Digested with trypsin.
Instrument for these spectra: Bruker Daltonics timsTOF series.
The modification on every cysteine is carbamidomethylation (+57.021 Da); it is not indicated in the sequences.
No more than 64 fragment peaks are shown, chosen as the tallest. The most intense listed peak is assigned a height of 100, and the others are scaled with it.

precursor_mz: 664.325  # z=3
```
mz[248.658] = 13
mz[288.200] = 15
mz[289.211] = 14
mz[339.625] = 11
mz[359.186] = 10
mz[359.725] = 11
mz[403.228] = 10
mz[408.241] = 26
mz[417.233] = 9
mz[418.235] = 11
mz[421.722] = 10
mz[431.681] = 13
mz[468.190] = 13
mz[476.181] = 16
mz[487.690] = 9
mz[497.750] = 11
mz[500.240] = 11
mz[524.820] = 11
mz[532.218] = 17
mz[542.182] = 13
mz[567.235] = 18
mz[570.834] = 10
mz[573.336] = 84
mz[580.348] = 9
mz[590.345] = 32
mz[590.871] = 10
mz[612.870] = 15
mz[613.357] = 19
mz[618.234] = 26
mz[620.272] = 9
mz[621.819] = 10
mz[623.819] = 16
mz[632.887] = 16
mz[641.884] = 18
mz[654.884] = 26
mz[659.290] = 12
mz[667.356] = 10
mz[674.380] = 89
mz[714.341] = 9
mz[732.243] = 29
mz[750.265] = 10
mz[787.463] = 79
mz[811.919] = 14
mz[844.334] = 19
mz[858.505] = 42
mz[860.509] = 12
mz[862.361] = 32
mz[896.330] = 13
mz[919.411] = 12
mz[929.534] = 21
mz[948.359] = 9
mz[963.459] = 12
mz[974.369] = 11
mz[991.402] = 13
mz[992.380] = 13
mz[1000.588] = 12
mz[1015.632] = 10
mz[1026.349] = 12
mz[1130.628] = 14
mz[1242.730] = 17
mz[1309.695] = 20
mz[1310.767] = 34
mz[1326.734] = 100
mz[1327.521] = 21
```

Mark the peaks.
288.200 y2; 403.228 y3; 573.336 y5; 674.380 y6; 787.463 y7; 858.505 y8; 929.534 y9; 1000.588 y10; 618.234 b6; 862.361 b8; 991.402 b9; 732.243 b7-NH3; 844.334 b8-H2O; 974.369 b9-NH3

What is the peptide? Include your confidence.
NNMGNSMLEAAALTGLDLR [firm, 99%]

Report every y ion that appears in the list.
y2, y3, y5, y6, y7, y8, y9 and y10.

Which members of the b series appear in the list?
b6, b8 and b9.

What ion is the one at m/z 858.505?
Identity of m/z 858.505: y8 - the last 8 residues (ALTGLDLR), charge 1+.

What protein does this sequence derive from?
Ornithine carbamoyltransferase (argI, Q8XCB8, Escherichia coli), residues 167 to 185.